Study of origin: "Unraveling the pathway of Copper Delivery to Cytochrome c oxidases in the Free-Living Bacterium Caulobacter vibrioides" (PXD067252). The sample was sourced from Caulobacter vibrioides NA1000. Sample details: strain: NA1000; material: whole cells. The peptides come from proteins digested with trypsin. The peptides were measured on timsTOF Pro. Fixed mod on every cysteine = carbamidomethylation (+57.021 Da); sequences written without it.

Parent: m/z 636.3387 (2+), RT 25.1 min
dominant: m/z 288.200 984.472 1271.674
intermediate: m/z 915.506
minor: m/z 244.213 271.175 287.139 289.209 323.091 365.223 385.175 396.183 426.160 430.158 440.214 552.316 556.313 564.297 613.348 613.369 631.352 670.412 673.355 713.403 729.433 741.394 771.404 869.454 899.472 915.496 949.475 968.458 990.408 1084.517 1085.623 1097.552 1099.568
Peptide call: GIADGEVARDIR - 0.90
Theoretical neutral mass: 1270.6630 Da
Mass error: -0.1 ppm
Explained intensity: 32%
Protein: Conserved hypothetical cytosolic protein (CCNA_03401, A0A0H3CET9)
Interpreted peaks: 271.175 y2-NH3 | 288.200 y2 | 365.223 y6^2 | 396.183 b5-H2O | 613.348 y5-NH3 | 729.433 y6 | 869.454 b9 | 915.496 y8 | 984.472 b10 | 1084.517 y10-NH3 | 1097.552 b11